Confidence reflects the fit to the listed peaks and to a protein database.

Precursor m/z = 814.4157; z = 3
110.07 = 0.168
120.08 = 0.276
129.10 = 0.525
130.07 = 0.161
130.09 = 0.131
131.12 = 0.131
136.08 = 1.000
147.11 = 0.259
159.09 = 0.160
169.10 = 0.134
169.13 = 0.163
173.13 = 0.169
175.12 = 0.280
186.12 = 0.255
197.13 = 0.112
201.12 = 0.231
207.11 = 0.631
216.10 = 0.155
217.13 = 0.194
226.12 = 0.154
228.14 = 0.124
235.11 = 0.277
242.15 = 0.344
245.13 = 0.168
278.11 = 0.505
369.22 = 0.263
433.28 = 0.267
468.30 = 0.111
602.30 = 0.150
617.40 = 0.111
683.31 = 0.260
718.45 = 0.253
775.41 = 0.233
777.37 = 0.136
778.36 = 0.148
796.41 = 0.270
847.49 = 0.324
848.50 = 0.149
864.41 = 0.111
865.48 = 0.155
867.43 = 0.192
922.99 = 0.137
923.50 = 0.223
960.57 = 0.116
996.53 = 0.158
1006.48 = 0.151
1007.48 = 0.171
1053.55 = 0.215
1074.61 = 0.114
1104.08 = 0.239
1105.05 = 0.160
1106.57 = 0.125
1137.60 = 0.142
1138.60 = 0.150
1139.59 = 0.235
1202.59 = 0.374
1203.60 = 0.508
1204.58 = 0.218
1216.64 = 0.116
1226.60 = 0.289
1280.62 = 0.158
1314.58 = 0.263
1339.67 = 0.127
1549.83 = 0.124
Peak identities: 147.11 = y1 +K; 433.28 = y3 +K(cam)T; 617.40 = y5 +AI; 718.45 = y6 +T; 847.49 = y7 +E; 960.57 = y8 +I; 1074.61 = y9 +N; 865.48 = y15++; 922.99 = y16++ +D; 996.53 = y17++ +F; 1053.55 = y18++ +N; 1104.08 = y19++ +T; 235.11 = b2 +AY; 129.10 = y1-H2O; 130.09 = y1-NH3; 207.11 = a2; 120.08 = Imm-F; 136.08 = Imm-Y
Best candidate: AYTNFDAERDALNIETAIK(cam)TK
Conf.: 75%

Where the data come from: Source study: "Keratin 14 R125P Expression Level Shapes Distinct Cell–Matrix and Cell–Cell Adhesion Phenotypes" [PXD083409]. The sample was taken from Homo sapiens. Sample details: material: integrin adhesion complexes from keratinocytes; time: 72 h culture; extract: DTBP-crosslinked integrin adhesion complex isolation, in-gel trypsin digestion. Digestion was done with trypsin. The instrument was Q Exactive HF.